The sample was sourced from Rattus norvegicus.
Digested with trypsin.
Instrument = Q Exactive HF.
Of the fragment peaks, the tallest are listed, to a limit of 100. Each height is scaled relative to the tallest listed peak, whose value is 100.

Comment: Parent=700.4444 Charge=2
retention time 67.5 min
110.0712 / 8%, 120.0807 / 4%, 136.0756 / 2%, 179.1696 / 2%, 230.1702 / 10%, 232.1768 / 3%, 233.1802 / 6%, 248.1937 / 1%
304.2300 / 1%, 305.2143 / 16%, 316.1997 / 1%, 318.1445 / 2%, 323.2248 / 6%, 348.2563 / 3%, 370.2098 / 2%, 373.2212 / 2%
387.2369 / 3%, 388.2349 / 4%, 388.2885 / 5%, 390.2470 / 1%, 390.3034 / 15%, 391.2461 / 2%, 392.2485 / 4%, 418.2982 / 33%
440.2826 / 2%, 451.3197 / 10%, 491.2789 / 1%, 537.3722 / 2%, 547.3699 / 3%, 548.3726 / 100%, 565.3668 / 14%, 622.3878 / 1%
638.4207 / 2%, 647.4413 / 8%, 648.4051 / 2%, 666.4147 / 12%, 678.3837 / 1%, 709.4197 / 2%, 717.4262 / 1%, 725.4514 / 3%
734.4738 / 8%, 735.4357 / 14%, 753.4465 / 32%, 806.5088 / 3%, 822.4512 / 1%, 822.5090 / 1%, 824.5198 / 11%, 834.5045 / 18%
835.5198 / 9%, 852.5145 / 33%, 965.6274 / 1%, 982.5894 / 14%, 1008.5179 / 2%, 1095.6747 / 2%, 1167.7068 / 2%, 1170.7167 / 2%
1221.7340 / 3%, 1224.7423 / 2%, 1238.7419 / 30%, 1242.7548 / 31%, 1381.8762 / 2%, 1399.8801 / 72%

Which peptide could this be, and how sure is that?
{"[TMTpro]-IFTSVPK[TMTpro]": "almost certain"}

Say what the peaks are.
y2 = 548.37; p = 1399.88; b1 = 418.30; b5 = 852.51; b4 = 753.45; b5-H2O = 834.50; whole tag = 305.21; a1 = 390.30; y6 = 982.59; b4-H2O = 735.44; b2 = 565.37; b3 = 666.41; a5 = 824.52; y1 = 451.32; y5 = 835.52; y3 = 647.44; y4 = 734.47; immonium F = 120.08; a4 = 725.45; a2 = 537.37; b3-H2O = 648.41; a3 = 638.42

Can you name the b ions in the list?
b1, b2, b3, b4 and b5.

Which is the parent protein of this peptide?
BolA family member 3 (Bola3, A0ABK0LLV6), residues 187 to 193.

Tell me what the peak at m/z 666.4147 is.
m/z 666.4147 is identified as b3, representing the first 3 residues (IFT), charge 1+.

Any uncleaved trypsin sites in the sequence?
None were missed.